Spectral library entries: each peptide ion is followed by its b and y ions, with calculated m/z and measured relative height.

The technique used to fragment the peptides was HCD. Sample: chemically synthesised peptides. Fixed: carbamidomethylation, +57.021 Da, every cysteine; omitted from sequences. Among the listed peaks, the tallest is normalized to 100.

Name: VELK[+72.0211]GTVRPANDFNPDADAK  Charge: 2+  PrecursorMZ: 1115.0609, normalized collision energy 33
147.1128/34% [y1]
218.1499/100% [y2]
229.1183/51% [b2]
333.1768/45% [y3]
342.2024/8% [b3]
404.2140/51% [y4]
519.2409/8% [y5]
542.3184/6% [b4]
616.2937/91% [y6]
730.3366/11% [y7]
844.4053/4% [y16++]
855.9441/2% [b15++]
877.4050/16% [y8]
944.4634/6% [y17++]
955.5571/26% [b8]
1001.0054/8% [y18++]
1123.6470/6% [b10]
1237.6899/10% [b11]
1274.5648/9% [y12]
1352.7168/77% [b12]
1430.6659/3% [y13]
1499.7853/17% [b13]
1529.7343/3% [y14]
1613.8282/69% [b14]
1687.8035/12% [y16]
1825.9080/31% [b16]
1896.9451/6% [b17]

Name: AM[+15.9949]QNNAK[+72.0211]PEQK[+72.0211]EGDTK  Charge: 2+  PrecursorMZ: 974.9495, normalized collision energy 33
147.1128/6% [y1]
219.0798/7% [b2]
248.1605/13% [y2]
347.1384/3% [b3]
420.2089/13% [y4]
461.1813/5% [b4]
549.2515/12% [y5]
575.2242/4% [b5]
646.2614/10% [b6]
749.3676/13% [y6]
765.3486/3% [b12++]
846.3774/4% [b7]
877.4261/6% [y7]
1006.4688/4% [y8]
1103.5215/100% [y9]
1303.6376/20% [y10]
1374.6747/9% [y11]
1488.7177/3% [y12]
1602.7606/3% [y13]

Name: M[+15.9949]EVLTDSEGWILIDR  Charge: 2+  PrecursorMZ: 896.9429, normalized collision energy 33
175.1190/35% [y1]
277.0853/62% [b2]
290.1459/11% [y2]
376.1537/100% [b3]
403.2299/13% [y3]
489.2378/8% [b4]
516.3140/20% [y4]
629.3981/12% [y5]
815.4774/3% [y6]
872.4988/31% [y7]
1001.5414/10% [y8]
1088.5735/42% [y9]
1203.6005/47% [y10]
1304.6481/81% [y11]
1417.7322/70% [y12]
1516.8005/17% [y13]

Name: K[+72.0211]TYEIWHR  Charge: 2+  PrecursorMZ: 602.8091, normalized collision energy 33
175.1190/31% [y1]
302.1711/20% [b2]
312.1779/18% [y2]
370.6956/1% [y5++]
447.2238/11% [b6++]
452.2272/5% [y6++]
465.2344/10% [b3]
498.2572/36% [y3]
502.7511/4% [y7++]
594.2770/7% [b4]
611.3412/31% [y4]
707.3610/2% [b5]
740.3839/33% [y5]
893.4404/1% [b6]
903.4471/100% [y6]
1004.4948/58% [y7]
1030.4993/2% [b7]

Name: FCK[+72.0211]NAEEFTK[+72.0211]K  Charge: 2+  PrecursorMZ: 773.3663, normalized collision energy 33
147.1128/36% [y1]
347.2289/26% [y2]
448.2766/17% [y3]
595.3450/15% [y4]
853.4302/15% [y6]
924.4673/19% [y7]
1038.5103/100% [y8]
1238.6263/29% [y9]

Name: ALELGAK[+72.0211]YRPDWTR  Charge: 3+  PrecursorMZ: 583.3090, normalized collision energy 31
175.1190/36% [y1]
185.1284/59% [b2]
276.1666/4% [y2]
289.1401/1% [y4++]
314.1711/21% [b3]
378.2185/1% [b7++]
415.7170/2% [y6++]
462.2459/35% [y3]
484.2766/3% [b5]
497.2487/24% [y7++]
537.8007/1% [b9++]
577.2729/2% [y4]
586.3271/1% [b10++]
597.3067/14% [y8++]
632.8253/14% [y9++]
661.3360/86% [y10++]
674.3256/26% [y5]
717.8781/71% [y11++]
755.4298/1% [b7]
782.3994/100% [y12++]
787.4041/1% [b13++]
838.9414/3% [y13++]